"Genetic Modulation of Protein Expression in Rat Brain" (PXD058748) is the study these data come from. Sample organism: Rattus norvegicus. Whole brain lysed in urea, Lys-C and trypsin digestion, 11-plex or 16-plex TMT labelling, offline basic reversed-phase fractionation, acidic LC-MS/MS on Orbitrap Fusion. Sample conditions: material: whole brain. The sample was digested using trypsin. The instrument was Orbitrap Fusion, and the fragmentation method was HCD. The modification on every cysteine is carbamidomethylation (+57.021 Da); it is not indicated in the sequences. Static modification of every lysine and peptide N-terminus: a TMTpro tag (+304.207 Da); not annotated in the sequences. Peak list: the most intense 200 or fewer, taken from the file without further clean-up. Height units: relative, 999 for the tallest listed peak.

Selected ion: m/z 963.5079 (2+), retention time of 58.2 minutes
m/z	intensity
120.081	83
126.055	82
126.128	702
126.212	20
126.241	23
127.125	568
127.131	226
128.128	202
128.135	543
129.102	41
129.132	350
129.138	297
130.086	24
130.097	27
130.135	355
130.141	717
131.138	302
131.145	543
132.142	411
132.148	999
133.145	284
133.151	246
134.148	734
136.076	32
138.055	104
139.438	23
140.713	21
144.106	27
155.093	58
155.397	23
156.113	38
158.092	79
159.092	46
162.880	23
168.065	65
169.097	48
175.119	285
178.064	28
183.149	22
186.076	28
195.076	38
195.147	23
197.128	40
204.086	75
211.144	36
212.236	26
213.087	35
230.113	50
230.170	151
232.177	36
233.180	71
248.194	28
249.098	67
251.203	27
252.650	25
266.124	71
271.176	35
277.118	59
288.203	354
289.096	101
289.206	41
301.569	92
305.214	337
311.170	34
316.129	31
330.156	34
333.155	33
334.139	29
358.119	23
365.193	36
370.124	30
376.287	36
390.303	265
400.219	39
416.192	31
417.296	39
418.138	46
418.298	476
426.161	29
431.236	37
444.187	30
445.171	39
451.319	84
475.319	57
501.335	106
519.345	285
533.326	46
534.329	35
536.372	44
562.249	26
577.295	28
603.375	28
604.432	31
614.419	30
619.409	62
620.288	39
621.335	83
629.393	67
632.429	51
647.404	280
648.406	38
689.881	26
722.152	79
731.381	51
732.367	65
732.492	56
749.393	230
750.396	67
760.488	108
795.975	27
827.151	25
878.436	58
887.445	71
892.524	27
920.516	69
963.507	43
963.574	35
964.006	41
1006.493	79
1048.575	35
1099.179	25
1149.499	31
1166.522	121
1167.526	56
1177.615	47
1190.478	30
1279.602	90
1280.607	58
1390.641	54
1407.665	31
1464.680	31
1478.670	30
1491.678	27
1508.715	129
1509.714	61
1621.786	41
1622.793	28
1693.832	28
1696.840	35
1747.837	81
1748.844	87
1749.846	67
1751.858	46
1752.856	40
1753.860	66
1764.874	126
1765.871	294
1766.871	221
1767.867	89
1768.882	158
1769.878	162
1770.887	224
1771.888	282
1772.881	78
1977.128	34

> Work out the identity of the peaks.
y1 175.12, y2 288.20, y5 621.34, y6 749.39, y7 878.44, y8 1006.49, y9 1166.52, y10 1279.60, y11 1407.67, y12 1508.72, b1 418.30, b2 519.35, b3 647.40, b4 760.49, b5 920.52, b6 1048.58, b7 1177.62, y1-NH3 158.09, y2-NH3 271.18, y3-NH3 400.22, y6-H2O 731.38, y6-NH3 732.37, y9-NH3 1149.50, y11-NH3 1390.64, y12-NH3 1491.68, b2-H2O 501.34, b3-H2O 629.39, b11-NH3 1621.79, a1 390.30, a3 619.41, a4 732.49, a5 892.52, prec++ 963.51, internal-TQ 230.11, internal-FE 277.12, internal-CQ 289.10, internal-GFE-H2O 316.13, internal-QGF 333.16, internal-GFE 334.14, internal-CQE 418.14, imm. F 120.08, cleaved tag 305.21, reporter 126.13, reporter 127.13, reporter 127.13, reporter 128.13, reporter 128.14, reporter 129.13, reporter 129.14, reporter 130.14, reporter 130.14, reporter 131.14, reporter 131.15, reporter 132.14, reporter 132.15, reporter 133.15, reporter 133.15, reporter 134.15, y2 M+1 289.21, b3 M+1 648.41, y6 M+1 750.40, prec++ M+1 964.01, y9 M+1 1167.53, y10 M+1 1280.61, y12 M+1 1509.71, b11-NH3 M+1 1622.79

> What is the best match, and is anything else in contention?
1) LTQICQEQGFEIR (prob. 0.99)

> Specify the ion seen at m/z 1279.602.
The m/z 1279.602 peak is y10, meaning the last 10 residues (ICQEQGFEIR), charge 1+.

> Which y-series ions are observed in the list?
y1, y2, y5, y6, y7, y8, y9, y10, y11 and y12.

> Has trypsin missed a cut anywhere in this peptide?
No.